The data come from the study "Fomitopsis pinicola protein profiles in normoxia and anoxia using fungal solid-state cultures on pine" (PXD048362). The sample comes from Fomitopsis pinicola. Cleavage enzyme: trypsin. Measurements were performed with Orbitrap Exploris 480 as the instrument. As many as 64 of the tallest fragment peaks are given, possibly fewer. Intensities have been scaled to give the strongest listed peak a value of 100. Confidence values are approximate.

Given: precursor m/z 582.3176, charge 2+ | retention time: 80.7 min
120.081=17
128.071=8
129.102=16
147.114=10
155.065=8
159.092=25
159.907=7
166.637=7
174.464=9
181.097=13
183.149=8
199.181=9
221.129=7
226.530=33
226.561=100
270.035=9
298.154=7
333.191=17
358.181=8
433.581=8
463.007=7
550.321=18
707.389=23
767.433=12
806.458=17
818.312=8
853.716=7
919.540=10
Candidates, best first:
* M(+15.99)PLVGFGLWK [confident, 99%]
Mods: oxidation on M1; Elemental formula: C57H86N12O12S; Mass error: -0.2 ppm; Matched intensity: 41%; Cleavages seen: 5 of 9; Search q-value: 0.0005; Source protein: NADP-dependent oxidoreductase domain-containing protein (FOMPIDRAFT_1023202, S8FJB3); Measured neutral mass: 1162.621 Da; Residues whose order the peaks leave open: M1-P2, G5-L8
Assigned peaks:
120.081=17 <Imm-F>
128.071=8 <unknown>
129.102=16 <y1-H2O>
147.114=10 <y1>
155.065=8 <unknown>
159.092=25 <Imm-W>
159.907=7 <unknown>
166.637=7 <unknown>
174.464=9 <unknown>
181.097=13 <b2-CH4SO>
183.149=8 <unknown>
199.181=9 <unknown>
221.129=7 <unknown>
226.530=33 <unknown>
226.561=100 <unknown>
270.035=9 <unknown>
298.154=7 <unknown>
333.191=17 <y2>
358.181=8 <b3>
433.581=8 <unknown>
463.007=7 <unknown>
550.321=18 <prec-CH4SO++>
707.389=23 <y6>
767.433=12 <unknown>
806.458=17 <y7>
818.312=8 <unknown>
853.716=7 <unknown>
919.540=10 <y8>